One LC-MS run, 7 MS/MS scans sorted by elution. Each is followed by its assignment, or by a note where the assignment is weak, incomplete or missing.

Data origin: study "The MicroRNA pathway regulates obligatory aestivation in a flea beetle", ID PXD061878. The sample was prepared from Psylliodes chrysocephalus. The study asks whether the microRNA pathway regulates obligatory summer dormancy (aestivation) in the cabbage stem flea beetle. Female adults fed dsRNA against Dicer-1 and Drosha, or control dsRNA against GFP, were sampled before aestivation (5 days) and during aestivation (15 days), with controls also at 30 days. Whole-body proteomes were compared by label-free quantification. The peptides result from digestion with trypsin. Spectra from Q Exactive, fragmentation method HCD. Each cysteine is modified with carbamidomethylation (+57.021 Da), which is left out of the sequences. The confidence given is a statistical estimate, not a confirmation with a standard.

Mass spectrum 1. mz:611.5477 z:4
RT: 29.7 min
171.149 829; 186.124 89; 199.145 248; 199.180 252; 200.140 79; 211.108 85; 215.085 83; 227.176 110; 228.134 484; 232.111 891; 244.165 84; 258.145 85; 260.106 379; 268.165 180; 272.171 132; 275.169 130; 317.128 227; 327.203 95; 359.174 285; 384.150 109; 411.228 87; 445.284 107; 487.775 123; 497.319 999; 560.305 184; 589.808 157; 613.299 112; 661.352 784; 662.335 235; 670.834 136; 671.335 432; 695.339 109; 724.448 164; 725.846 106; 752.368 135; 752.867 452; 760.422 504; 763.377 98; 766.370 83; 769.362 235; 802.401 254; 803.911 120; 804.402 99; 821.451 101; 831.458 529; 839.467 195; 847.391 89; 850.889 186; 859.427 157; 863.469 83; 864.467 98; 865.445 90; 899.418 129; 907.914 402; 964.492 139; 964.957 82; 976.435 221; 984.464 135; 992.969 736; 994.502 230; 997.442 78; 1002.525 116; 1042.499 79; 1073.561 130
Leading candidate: VVCVGLNYSGHCDEQNIPRPK picked at isotope +1 - 99%
Order not fixed by the main ion series: G5-L6, G10-Q15, N16-I17, P18-R19, P20-K21
Identified fragments:
- y2, 244.165
- y4, 497.319
- y6, 724.448
- y12^2, 725.846
- y13^2, 769.362
- y14^2, 850.889
- y15^2, 907.914
- y17^2, 992.969
- y18^2, 1042.499
- y18^3, 695.339
- b2, 199.145
- b3, 359.174
- y17-17^2, 984.464
- a2, 171.149
- int. CVG, 317.128

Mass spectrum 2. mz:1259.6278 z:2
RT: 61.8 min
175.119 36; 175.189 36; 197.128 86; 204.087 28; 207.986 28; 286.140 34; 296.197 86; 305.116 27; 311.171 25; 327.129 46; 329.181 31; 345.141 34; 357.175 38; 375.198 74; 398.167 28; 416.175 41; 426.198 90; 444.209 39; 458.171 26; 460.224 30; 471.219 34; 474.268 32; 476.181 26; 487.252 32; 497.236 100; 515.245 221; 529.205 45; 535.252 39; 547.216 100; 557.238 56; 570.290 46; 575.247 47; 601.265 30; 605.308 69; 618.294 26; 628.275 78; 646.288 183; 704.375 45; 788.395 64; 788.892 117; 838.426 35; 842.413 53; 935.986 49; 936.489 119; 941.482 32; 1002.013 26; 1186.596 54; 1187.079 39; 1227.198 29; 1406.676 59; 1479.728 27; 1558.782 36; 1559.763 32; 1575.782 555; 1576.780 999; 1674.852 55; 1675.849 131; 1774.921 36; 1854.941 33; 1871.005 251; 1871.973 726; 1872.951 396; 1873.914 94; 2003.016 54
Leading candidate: VADASAMPVVPSSNTN[Deamidated]SAIVMVAER picked at isotope +1 - 50% / VADASAMPVVPSSN[Deamidated]TNSAIVMVAER picked at isotope +1 - 40%
Identified fragments (best match):
- y1, 175.119
- y3, 375.198
- y4, 474.268
- y5, 605.308
- y6, 704.375
- y14, 1479.728
- y15, 1576.780
- y15^2, 788.892
- y16, 1675.849
- y16^2, 838.426
- y17, 1774.921
- y18, 1871.973
- y18^2, 936.489
- y19, 2003.016
- y19^2, 1002.013
- b3, 286.140
- b4, 357.175
- b5, 444.209
- b6, 515.245
- b7, 646.288
- b9, 842.413
- b10, 941.482
- y15-18, 1558.782
- y15-17, 1559.763
- y18-17, 1854.941
- b5-18, 426.198
- b6-18, 497.236
- b7-18, 628.275
- a6, 487.252
- a7, 618.294
- int. PV, 197.128
- int. PVV, 296.197
- int. ADAS, 345.141

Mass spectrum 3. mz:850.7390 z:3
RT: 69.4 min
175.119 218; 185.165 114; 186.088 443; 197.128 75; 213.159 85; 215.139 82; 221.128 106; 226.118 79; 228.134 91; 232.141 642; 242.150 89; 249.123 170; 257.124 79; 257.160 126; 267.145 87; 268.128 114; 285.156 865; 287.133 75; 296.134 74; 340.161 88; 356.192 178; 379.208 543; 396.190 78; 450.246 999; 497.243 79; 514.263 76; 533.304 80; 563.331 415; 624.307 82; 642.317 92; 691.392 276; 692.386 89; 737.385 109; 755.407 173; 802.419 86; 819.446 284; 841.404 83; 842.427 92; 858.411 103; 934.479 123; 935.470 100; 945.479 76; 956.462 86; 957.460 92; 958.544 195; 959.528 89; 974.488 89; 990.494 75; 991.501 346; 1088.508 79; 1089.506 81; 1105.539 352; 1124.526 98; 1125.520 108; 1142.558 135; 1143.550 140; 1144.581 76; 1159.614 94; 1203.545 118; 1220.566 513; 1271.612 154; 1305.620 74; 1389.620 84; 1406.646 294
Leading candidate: NAVAGTQISNWWDNGDQQIAFGR picked at isotope +2 - 98%
Order not fixed by the main ion series: N1-A2, G5-T6, S9-W11
Identified fragments:
- y1, 175.119
- y2, 232.141
- y3, 379.208
- y4, 450.246
- y5, 563.331
- y6, 691.392
- y7, 819.446
- y8, 934.479
- y9, 991.501
- y10, 1105.539
- y11, 1220.566
- y12, 1406.646
- b2, 186.088
- b3, 285.156
- b4, 356.192
- b6, 514.263
- b7, 642.317
- b8, 755.407
- b11, 1142.558
- y7-17, 802.419
- y10-17, 1088.508
- y11-17, 1203.545
- y12-17, 1389.620
- b3-18, 267.145
- b3-17, 268.128
- b5-17, 396.190
- b7-18, 624.307
- b11-17, 1125.520
- a3, 257.160
- int. VAG, 228.134
- int. QI, 242.150
- int. QQ, 257.124
- int. GTQ, 287.133
- y10-17 13C, 1089.506

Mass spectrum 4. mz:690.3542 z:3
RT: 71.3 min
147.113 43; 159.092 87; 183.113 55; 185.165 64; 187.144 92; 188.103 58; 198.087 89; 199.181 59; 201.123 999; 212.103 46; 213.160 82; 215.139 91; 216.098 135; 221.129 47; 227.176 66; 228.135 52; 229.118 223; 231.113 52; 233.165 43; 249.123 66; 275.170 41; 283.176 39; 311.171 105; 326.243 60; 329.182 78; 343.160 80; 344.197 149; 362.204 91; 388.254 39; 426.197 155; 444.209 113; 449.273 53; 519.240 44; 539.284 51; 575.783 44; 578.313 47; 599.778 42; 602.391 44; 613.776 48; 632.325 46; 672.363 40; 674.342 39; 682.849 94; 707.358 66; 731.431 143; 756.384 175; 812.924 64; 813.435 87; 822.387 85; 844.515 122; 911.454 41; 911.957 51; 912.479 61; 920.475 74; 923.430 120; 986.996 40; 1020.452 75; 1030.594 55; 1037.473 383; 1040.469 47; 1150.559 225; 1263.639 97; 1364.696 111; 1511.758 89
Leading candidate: DLNTIFTLINTDEESSKK picked at isotope +1 - 99%
Order not fixed by the main ion series: D1-L2, S15-K17
Identified fragments:
- y1, 147.113
- y4, 449.273
- y5, 578.313
- y6, 707.358
- y7, 822.387
- y8, 923.430
- y9, 1037.473
- y9^2, 519.240
- y10, 1150.559
- y10^2, 575.783
- y11, 1263.639
- y11^2, 632.325
- y12, 1364.696
- y12^2, 682.849
- y13, 1511.758
- y13^2, 756.384
- y14^2, 812.924
- y16^2, 920.475
- b2, 229.118
- b3, 343.160
- b4, 444.209
- y9-17, 1020.452
- y12-17^2, 674.342
- y16-17^2, 911.957
- b4-18, 426.197
- b5-18, 539.284
- a2, 201.123
- int. TI-28, 187.144
- int. NT-28, 188.103
- int. NT-18, 198.087
- int. LI-28, 199.181
- int. TI, 215.139
- int. NT, 216.098
- int. FT-28, 221.129
- int. LI, 227.176
- int. LN, 228.135
- int. FT-18, 231.113
- int. FT, 249.123
- int. LNT-18, 311.171
- int. LNT, 329.182

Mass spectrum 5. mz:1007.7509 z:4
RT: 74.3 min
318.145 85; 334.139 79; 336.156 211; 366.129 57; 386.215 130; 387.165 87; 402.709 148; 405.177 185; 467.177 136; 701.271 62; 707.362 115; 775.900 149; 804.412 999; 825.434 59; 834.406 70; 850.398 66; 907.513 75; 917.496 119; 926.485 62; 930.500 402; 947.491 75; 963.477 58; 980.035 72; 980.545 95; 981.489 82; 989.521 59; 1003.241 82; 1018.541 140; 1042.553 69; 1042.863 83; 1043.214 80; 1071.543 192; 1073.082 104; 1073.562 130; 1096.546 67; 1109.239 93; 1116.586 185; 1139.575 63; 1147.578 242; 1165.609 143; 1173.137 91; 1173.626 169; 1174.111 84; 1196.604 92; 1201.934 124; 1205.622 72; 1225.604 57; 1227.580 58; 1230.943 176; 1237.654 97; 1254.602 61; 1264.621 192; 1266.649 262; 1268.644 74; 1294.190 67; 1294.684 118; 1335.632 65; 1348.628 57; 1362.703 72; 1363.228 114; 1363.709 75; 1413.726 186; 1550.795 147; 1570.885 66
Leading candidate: AYTSYDISCLQHLELSGEVPLVHFTFTLPPSHPNR picked at isotope +2 - 90% / AYTSYDISCLQ[Deamidated]HLELSGEVPLVHFTFTLPPSHPNR picked at isotope +1 - 10%
Either deamidation, or the instrument picked a heavier isotope.
Order not fixed by the main ion series: A1-Y2, C9-Q11, G17-E18, P20-L21, S31-H32, P33-R35
Identified fragments (best match):
- y3, 386.215
- y6, 707.362
- y7, 804.412
- y7^2, 402.709
- y8, 917.496
- y9, 1018.541
- y10, 1165.609
- y11, 1266.649
- y12, 1413.726
- y13, 1550.795
- y13^2, 775.900
- y14^2, 825.434
- y16^2, 930.500
- y17^2, 980.035
- y19^2, 1073.082
- y20^2, 1116.586
- y21^2, 1173.137
- y22^2, 1237.654
- y23^2, 1294.190
- y24^2, 1362.703
- y27^3, 1042.553
- y28^3, 1071.543
- y29^3, 1109.239
- y30^3, 1147.578
- y31^3, 1201.934
- y32^3, 1230.943
- y33^3, 1264.621
- b3, 336.156
- b6, 701.271
- b30^3, 1139.575
- b3-18, 318.145
- b4-18, 405.177
- int. SYD, 366.129
- int. TSYD, 467.177
- y17^2 13C, 980.545
- y23^2 13C, 1294.684

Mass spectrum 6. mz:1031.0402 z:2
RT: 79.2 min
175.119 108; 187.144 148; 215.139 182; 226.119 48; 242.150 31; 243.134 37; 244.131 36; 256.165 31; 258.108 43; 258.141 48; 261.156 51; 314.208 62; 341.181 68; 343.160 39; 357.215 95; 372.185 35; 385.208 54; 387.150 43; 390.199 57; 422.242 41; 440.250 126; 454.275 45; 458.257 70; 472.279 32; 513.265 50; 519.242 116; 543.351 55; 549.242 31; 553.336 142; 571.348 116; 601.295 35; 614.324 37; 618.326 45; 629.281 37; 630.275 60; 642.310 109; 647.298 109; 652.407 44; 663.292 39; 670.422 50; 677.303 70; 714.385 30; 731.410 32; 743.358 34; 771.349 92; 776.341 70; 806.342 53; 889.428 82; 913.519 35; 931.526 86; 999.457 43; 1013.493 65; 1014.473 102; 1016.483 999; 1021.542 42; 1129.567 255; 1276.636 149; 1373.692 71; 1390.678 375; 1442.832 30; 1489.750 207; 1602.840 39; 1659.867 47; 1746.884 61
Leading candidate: TIVSGLVNFIPIEQMQDR picked at isotope +1 - 90%
Order not fixed by the main ion series: T1-I2, P11-I12, M15-D17
Identified fragments:
- y1, 175.119
- y4, 549.242
- y5, 677.303
- y6, 806.342
- y8, 1016.483
- y9, 1129.567
- y10, 1276.636
- y11, 1390.678
- y12, 1489.750
- y13, 1602.840
- y14, 1659.867
- y15, 1746.884
- b2, 215.139
- b3, 314.208
- b5, 458.257
- b6, 571.348
- b9, 931.526
- y8-17, 999.457
- b5-18, 440.250
- b6-18, 553.336
- b7-18, 652.407
- b9-18, 913.519
- a2, 187.144
- a6, 543.351
- parent-18^2, 1021.542
- int. VSG-18, 226.119
- int. IE, 243.134
- int. VSG, 244.131
- int. EQ, 258.108
- int. IVSG, 357.215

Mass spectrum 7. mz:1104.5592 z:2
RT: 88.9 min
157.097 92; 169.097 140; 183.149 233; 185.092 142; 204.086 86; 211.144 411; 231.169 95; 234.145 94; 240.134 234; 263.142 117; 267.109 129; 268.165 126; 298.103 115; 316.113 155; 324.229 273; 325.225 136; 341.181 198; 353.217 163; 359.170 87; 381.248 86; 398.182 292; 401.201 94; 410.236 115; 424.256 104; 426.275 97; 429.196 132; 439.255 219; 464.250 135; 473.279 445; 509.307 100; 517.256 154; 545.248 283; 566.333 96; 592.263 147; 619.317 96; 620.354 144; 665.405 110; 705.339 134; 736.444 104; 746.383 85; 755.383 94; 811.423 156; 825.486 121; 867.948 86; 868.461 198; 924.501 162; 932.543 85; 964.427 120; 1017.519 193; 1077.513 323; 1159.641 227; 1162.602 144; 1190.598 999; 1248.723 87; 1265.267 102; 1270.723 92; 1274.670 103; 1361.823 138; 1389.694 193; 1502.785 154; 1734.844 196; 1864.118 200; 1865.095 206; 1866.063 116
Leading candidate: EADIYLLDDPLSAVDIMVSK picked at isotope +1 - 90%
Order not fixed by the main ion series: E1-D3, P10-I16, M17-V18, S19-K20
Identified fragments:
- y2, 234.145
- y4, 464.250
- y11, 1159.641
- y12, 1274.670
- y13, 1389.694
- y14, 1502.785
- b3, 316.113
- b4, 429.196
- b5, 592.263
- b6, 705.339
- b3-18, 298.103
- a4, 401.201